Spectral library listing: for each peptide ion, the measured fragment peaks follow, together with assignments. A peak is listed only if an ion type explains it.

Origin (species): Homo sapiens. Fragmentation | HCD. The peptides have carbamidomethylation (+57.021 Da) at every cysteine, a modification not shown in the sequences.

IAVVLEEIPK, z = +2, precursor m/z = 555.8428
185.1286(100) b2
728.4205(82) y6
244.1658(71) y2
827.4879(68) y7
157.1338(49) a2
926.5578(40) y8
284.1966(37) b3
997.5963(29) y9
615.3359(27) y5
372.1757(23) int. LEE
171.1494(21) int. VV-CO
471.2456(21) int. VLEE
199.1441(17) int. VV
147.1130(13) y1
357.2511(12) y3
129.1023(11) y1-H2O
383.2662(6) b4
243.1340(5) int. LE
215.1389(5) int. LE-CO
486.2940(5) y4
185.1647(4) int. VL-CO
270.1817(4) int. AVV
213.1600(4) int. VL
143.1179(4) int. AV-CO
355.2707(4) a4
226.1550(4) y2-H2O
171.1121(3) int. AV
130.0871(3) y1-NH3
Chance of being right: 0.99

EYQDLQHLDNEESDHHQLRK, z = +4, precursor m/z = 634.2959
705.3377(100) y17+++
409.7401(88) y6++
879.9206(74) y14++ isotope
265.1179(74) a2
810.8892(67) y13++
879.4189(62) y14++
275.1020(60) b2-H2O
403.1606(58) b3-H2O
754.3459(57) y12++
586.6145(53) y14+++
681.4136(46) y5
544.3555(38) y4
748.3563(36) y18+++ isotope
518.1889(32) b4-H2O
696.8320(31) y11++
666.9943(29) y16+++
510.7696(24) y8++
802.3807(24) y19+++
818.4751(22) y6
244.0924(22) int. QD
748.0250(21) y18+++
341.2111(21) y5++
292.1286(18) int. YQ
575.2909(18) y9++
870.4161(16) y14-H2O++
801.8812(16) y13-H2O++
870.9067(15) y14-NH3++
934.9318(15) y15-NH3++
293.1104(15) b2
745.8401(14) y12-NH3++
639.8123(14) y10++
357.1765(14) int. QDL
745.3442(13) y12-H2O++
494.2363(13) int. DLQH
379.2067(12) int. LQH
688.3179(12) y11-NH3++
Chance of being right: 0.99